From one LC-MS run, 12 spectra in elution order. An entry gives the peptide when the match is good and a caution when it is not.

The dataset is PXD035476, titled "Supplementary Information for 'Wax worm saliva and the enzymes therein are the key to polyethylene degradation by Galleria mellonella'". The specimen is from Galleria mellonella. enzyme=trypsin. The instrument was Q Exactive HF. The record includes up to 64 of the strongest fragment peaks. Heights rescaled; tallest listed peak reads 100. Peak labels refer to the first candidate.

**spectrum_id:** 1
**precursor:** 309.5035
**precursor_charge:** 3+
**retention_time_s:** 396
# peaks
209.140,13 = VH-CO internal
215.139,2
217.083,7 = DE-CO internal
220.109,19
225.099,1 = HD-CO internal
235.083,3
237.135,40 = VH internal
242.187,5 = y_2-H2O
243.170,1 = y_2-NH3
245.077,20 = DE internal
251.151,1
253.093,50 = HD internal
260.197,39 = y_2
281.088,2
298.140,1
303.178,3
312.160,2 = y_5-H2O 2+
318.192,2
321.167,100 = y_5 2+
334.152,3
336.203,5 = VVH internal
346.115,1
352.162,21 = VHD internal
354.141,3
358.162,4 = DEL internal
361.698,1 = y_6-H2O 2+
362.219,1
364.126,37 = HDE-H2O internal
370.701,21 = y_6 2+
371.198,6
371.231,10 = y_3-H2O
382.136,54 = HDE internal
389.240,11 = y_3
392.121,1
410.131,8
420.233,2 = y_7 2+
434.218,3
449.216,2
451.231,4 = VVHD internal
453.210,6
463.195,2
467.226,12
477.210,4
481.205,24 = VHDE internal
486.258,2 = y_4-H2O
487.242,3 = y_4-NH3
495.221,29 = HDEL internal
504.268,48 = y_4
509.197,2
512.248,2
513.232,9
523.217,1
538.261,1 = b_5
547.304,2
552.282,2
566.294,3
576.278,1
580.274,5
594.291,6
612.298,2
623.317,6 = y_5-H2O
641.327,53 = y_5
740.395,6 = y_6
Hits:
1. SVVHDELK (very high)
Molecular formula: C40H67N11O14
Monoisotopic mass: 925.4869 Da
Error: +1.9 ppm
Matched intensity: 84%
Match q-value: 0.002
Cleavage: one end was not made by the enzyme
Order not fixed by the main ion series: L7-K8

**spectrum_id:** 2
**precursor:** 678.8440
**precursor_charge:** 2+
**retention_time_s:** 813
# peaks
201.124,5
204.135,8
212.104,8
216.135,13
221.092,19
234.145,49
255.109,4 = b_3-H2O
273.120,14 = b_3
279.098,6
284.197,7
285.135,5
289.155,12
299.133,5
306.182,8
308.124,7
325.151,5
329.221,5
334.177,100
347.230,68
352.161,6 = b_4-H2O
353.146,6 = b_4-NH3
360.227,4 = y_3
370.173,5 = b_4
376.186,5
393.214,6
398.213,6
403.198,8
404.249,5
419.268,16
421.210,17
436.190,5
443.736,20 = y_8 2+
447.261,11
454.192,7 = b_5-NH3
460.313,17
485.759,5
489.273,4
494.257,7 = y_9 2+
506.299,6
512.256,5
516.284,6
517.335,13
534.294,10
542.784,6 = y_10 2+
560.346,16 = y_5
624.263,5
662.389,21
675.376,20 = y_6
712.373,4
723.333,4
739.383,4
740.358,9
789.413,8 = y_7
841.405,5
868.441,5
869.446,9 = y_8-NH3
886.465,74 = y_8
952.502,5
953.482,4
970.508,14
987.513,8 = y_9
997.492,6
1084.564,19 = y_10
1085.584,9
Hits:
1. TGNPTPNN(deam)SLNVK (high)
Molecular formula: C56H93N17O22
Monoisotopic mass: 1355.6681 Da
Error: +3.9 ppm
Matched intensity: 29%
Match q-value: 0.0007
Order not fixed by the main ion series: T1-N3, S9-L10, N11-K13

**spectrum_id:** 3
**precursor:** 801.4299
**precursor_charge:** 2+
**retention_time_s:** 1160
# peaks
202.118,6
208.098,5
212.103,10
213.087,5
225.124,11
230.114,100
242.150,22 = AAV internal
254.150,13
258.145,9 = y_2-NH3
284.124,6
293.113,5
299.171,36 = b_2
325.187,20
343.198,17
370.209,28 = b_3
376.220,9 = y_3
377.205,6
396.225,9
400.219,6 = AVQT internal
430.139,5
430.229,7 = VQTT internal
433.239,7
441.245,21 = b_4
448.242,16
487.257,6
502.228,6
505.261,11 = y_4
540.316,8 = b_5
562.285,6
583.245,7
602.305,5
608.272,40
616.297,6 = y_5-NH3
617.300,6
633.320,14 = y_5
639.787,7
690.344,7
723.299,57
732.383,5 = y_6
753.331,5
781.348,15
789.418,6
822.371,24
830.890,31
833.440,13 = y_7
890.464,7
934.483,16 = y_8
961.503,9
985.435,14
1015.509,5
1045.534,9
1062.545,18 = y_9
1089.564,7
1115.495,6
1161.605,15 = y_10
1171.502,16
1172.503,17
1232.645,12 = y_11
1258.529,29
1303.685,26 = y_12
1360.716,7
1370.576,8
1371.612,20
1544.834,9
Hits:
1. (cam)-LQAAVQTTVQETQK (moderate)

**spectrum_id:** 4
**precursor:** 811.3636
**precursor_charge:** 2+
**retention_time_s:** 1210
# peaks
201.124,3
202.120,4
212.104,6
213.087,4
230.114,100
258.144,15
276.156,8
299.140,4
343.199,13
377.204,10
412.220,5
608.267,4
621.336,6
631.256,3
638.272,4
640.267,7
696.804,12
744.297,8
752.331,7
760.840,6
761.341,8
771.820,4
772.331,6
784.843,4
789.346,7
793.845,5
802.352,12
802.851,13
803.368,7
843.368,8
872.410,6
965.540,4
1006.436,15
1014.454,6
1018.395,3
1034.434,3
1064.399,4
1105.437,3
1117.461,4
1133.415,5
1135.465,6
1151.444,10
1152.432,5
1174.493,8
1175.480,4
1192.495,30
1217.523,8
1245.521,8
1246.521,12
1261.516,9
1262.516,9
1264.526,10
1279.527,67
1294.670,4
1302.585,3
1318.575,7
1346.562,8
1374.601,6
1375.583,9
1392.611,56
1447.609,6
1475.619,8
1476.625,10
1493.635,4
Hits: unidentified

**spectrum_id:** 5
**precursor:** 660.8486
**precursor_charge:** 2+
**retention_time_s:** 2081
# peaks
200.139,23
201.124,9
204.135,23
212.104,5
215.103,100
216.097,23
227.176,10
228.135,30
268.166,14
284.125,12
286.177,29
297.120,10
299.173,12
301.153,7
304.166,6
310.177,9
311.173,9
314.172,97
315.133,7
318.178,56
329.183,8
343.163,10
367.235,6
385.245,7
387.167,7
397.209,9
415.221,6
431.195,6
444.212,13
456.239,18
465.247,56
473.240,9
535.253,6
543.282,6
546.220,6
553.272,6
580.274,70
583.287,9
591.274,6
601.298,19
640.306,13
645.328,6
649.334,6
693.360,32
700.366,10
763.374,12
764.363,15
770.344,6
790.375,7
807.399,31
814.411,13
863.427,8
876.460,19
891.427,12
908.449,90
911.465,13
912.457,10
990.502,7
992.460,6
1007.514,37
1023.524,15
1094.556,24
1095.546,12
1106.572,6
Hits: no peptide assigned

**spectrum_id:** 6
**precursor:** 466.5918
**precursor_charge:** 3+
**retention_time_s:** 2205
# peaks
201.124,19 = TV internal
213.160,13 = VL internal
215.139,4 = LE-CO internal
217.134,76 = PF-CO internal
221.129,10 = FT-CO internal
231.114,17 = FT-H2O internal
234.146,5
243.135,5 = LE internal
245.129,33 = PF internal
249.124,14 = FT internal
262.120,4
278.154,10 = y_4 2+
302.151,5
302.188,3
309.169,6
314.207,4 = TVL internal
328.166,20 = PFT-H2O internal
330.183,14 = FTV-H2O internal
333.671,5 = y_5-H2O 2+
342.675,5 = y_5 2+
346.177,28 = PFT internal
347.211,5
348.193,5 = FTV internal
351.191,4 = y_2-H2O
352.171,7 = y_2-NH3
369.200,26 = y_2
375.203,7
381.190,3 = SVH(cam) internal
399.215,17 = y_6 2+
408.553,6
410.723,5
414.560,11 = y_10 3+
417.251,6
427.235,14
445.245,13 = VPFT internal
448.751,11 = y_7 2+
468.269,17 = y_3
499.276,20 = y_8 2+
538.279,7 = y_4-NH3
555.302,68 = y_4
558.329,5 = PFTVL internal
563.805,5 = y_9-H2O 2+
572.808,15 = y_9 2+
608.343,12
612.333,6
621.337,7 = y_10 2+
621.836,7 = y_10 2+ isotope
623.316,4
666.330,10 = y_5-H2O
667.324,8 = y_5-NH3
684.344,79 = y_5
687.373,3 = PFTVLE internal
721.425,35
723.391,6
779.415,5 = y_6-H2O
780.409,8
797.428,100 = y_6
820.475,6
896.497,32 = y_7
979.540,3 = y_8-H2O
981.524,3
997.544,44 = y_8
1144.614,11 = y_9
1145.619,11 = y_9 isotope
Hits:
1. GVPFTVLESVH(cam)R (moderate)

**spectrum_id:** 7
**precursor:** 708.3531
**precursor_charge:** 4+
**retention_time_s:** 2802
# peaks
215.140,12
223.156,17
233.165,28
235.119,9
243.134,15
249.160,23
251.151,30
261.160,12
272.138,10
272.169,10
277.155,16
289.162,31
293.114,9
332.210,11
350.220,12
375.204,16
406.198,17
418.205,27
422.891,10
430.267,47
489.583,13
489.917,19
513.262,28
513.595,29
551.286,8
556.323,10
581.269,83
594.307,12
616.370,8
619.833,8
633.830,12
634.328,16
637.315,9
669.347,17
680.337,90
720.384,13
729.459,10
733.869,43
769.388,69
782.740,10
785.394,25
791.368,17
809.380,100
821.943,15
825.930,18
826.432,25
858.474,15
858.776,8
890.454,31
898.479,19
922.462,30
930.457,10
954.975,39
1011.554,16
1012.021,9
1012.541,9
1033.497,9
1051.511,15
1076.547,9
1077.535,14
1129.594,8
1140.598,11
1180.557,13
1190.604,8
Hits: no confident match

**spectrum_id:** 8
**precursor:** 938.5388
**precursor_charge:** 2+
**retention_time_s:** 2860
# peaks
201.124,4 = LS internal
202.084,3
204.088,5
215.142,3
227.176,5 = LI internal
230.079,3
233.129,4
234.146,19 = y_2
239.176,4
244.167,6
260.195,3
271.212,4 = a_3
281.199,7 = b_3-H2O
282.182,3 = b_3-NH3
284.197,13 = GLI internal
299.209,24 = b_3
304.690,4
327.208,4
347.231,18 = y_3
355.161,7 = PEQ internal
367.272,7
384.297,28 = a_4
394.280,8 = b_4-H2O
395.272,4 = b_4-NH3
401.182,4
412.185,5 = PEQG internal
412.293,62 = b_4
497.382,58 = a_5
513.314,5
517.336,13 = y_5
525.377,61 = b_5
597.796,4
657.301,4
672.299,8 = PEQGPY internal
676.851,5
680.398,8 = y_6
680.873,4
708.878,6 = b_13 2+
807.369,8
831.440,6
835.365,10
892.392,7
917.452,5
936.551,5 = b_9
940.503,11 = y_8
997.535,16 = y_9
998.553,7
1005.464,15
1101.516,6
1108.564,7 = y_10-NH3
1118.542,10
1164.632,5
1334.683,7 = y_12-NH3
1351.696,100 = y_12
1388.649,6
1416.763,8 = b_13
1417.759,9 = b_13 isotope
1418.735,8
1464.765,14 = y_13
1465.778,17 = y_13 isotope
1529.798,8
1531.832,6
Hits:
1. KGLIIPEQGPYYGILSK (very high)
Molecular formula: C89H142N20O24
Monoisotopic mass: 1875.0506 Da
Error: +6.6 ppm
Matched intensity: 76%
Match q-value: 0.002
Cleavage: one end was not made by the enzyme
Order not fixed by the main ion series: K1-L3, P6-Q8, P10-Y11, S16-K17

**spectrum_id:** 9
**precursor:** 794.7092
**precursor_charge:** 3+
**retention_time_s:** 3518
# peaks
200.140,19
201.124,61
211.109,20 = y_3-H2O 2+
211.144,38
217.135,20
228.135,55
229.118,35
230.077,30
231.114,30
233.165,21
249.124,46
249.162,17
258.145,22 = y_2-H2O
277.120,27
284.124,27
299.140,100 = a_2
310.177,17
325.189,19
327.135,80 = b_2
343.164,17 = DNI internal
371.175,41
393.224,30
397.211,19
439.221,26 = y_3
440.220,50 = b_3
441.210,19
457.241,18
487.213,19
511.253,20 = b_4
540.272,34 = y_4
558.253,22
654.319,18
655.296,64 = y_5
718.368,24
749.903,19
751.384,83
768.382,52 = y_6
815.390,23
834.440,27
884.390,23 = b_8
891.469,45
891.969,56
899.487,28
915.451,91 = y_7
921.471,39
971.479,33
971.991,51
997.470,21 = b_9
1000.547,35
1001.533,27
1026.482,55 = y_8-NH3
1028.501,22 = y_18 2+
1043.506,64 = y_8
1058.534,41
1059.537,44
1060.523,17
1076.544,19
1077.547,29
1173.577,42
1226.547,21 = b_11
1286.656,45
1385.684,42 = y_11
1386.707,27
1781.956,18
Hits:
1. YYLASGDNINDIQFIDTYEK (very high)
Molecular formula: C108H156N24O37
Monoisotopic mass: 2381.1063 Da
Error: -0.2 ppm
Matched intensity: 37%
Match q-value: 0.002
Cleavage: one end was not made by the enzyme
Order not fixed by the main ion series: S5-N8, N10-D11, Y18-K20

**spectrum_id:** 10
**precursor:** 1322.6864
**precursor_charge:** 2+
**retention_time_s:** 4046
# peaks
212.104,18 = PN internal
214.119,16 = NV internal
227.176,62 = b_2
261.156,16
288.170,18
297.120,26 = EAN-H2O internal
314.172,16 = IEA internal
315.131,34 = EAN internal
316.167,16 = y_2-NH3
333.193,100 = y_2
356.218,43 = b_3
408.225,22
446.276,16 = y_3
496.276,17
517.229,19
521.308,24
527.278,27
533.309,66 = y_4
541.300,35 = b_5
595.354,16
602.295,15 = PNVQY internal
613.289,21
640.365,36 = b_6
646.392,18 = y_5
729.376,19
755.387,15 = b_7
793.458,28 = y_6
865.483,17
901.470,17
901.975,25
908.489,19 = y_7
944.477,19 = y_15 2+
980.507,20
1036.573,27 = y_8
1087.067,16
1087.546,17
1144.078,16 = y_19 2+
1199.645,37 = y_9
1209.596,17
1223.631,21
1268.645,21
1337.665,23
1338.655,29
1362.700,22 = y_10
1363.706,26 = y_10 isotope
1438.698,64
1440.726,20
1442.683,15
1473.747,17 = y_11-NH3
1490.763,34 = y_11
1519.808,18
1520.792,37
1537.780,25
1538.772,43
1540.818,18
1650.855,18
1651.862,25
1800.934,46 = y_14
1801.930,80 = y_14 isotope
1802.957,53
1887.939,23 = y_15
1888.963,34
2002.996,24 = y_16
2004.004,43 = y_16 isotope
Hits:
1. LIEANVDSPNVQYYKDFISIWK via the M+2 peak (very high)
Molecular formula: C124H184N28O36
Monoisotopic mass: 2641.3428 Da
Matched intensity: 56%
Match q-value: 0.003
Order not fixed by the main ion series: A4-N5, P9-V11, W21-K22

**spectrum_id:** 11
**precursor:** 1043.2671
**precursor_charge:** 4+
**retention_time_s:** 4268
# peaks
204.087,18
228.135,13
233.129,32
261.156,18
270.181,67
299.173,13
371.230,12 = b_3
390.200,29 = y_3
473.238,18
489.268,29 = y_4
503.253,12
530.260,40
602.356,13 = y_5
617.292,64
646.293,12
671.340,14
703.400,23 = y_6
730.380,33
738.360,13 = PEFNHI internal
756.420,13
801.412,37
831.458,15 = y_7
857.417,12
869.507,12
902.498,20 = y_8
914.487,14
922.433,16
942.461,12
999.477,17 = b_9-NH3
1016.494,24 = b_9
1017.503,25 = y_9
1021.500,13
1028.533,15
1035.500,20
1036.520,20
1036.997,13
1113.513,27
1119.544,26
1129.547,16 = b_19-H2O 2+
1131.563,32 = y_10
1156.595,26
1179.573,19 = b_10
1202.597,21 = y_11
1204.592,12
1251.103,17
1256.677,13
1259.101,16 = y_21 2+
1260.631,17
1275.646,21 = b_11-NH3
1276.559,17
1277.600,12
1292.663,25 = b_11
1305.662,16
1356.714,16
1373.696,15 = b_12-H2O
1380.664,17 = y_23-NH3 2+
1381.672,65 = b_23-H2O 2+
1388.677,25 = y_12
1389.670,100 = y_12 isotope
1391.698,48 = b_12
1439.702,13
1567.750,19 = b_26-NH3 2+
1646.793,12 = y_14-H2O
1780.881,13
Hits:
1. EKLPSTTQMYLVPYPEFNHIDYIWANDAQTLVNEK via the M+2 peak (low)
2. EKLPSTTQMYLVPYPEFN(deam)HIDYIWANDAQTLVNEK via the M+1 peak (low)

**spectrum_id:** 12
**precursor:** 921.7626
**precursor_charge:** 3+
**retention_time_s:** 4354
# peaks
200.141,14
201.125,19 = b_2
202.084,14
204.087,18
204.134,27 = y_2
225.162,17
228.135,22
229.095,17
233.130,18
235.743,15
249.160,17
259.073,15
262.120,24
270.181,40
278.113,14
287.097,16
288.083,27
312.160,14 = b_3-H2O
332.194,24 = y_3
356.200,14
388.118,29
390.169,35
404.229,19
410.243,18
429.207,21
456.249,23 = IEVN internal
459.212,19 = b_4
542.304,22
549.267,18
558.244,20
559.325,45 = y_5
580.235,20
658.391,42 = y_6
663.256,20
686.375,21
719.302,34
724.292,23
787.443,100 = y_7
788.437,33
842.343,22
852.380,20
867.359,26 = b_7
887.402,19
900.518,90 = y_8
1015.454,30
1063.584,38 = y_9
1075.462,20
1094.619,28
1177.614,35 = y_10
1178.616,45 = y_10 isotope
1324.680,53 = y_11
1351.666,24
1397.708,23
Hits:
1. LSEEM(ox)FNGDVN(deam)NAFNYIEVNLQGK via the M+1 peak (very low)
2. LSEEM(ox)FN(deam)GDVNNAFNYIEVNLQGK via the M+1 peak (very low)
3. LSEEM(ox)FNGDVNN(deam)AFNYIEVNLQGK via the M+1 peak (very low)
4. LSEEM(ox)FNGDVNNAFN(deam)YIEVNLQGK via the M+1 peak (very low)